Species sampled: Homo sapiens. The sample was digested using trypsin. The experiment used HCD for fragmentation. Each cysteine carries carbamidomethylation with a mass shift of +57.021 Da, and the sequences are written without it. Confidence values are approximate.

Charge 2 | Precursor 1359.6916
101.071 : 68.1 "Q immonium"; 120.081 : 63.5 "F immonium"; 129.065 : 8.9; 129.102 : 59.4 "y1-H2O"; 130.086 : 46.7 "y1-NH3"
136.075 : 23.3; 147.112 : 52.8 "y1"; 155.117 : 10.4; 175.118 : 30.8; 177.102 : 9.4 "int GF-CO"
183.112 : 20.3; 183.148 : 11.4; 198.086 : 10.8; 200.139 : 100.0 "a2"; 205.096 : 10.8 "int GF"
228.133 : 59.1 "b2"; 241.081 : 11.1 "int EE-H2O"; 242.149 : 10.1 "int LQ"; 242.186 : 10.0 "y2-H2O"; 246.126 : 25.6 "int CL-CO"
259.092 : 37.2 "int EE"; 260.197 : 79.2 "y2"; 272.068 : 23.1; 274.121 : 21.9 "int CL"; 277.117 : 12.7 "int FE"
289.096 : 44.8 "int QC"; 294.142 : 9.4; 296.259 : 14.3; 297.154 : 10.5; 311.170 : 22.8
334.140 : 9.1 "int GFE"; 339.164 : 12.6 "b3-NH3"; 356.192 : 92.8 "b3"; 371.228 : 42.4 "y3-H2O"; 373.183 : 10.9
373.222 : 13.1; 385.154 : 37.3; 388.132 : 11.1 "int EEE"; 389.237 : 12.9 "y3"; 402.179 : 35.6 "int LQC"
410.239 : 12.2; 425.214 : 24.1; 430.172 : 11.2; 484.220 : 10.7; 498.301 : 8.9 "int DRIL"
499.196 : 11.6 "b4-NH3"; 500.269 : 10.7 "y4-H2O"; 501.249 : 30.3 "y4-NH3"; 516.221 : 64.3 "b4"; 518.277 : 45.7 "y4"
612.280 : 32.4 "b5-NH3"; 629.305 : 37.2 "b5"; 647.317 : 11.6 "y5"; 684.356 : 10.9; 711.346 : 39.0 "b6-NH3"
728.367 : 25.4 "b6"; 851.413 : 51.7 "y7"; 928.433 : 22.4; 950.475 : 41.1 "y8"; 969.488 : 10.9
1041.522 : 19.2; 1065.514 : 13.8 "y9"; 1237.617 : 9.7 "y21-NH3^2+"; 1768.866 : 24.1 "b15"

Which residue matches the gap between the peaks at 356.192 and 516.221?
The match is cysteine (C) with carbamidomethylation: gap 160.029, residue mass 160.031.

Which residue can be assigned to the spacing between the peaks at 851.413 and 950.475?
Peak-to-peak difference 99.062; matches valine (V), residue mass 99.068.

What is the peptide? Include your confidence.
NLQCLVIDEADRILDVGFEEELK
ID confidence: 0.99

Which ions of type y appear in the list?
y1, y2, y3, y4, y5, y7, y8 and y9.